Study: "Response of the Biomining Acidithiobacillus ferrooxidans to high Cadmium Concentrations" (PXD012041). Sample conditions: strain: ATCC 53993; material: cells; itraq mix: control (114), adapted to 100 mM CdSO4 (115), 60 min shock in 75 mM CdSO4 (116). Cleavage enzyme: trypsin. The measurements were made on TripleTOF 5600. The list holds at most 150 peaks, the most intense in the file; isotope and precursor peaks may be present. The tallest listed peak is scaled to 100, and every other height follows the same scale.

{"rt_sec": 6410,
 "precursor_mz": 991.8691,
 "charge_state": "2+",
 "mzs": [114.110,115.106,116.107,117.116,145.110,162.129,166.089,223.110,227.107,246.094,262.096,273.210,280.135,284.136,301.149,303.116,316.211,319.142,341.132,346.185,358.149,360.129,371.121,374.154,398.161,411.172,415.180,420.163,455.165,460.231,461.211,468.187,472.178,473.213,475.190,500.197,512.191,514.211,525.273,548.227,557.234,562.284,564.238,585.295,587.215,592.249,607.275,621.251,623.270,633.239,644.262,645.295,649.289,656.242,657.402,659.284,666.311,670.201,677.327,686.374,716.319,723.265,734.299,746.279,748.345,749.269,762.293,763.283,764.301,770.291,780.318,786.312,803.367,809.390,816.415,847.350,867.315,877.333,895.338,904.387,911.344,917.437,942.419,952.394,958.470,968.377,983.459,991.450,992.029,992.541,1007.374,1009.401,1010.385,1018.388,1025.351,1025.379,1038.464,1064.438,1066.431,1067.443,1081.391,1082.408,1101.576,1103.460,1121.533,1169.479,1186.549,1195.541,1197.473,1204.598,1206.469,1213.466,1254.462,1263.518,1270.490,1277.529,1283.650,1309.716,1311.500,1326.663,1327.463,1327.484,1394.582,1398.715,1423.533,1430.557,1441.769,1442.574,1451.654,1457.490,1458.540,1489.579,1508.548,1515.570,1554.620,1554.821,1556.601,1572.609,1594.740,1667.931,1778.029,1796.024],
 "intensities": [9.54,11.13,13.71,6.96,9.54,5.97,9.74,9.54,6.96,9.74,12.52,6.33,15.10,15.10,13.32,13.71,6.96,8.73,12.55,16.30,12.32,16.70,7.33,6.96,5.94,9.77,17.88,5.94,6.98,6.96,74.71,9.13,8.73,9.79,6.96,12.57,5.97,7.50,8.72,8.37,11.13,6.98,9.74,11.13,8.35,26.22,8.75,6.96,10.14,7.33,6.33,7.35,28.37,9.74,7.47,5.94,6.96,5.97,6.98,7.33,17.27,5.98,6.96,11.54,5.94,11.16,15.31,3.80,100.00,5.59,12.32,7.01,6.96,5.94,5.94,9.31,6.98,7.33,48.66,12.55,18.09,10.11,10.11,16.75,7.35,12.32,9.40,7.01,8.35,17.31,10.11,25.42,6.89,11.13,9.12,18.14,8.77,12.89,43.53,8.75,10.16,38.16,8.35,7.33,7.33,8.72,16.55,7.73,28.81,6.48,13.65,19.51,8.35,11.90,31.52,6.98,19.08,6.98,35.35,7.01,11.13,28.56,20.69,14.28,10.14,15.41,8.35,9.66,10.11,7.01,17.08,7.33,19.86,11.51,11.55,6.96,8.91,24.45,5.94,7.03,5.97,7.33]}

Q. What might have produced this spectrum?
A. (+144.10)-SGGDMGDM(+15.99)GGGMGGMGGMGGF
How sure: probable
Could also be: none found

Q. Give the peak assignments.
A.
ion	m/z
b7	764.301
b4	461.211
b11	1082.408
b13	1270.490
b14	1327.484
b6	649.289
b5	592.249
b12	1213.466
b10	1025.379
b8	911.344
b15	1458.540
b3	346.185
y3	280.135
reporter	116.107
int GGGM	303.116
b13-CH4SO	1206.469
b9	968.377
b7-H2O	746.279
b16	1515.570
reporter	115.106
b10-H2O	1007.374
y4	411.172
y1	166.089
y7	656.242
reporter	114.110
intact tag	145.110
y2	223.110
y5	468.187
reporter	117.116
y9	770.291

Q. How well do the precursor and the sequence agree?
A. Since the calculated m/z is 991.8682, the error works out to +0.9 ppm.

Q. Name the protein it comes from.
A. Chaperonin GroEL (groEL, B5EN19), residues 531 to 551.

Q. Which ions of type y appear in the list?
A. y1, y2, y3, y4, y5, y7 and y9.

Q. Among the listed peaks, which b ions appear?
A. b3, b4, b5, b6, b7, b8, b9, b10, b11, b12, b13, b14, b15 and b16.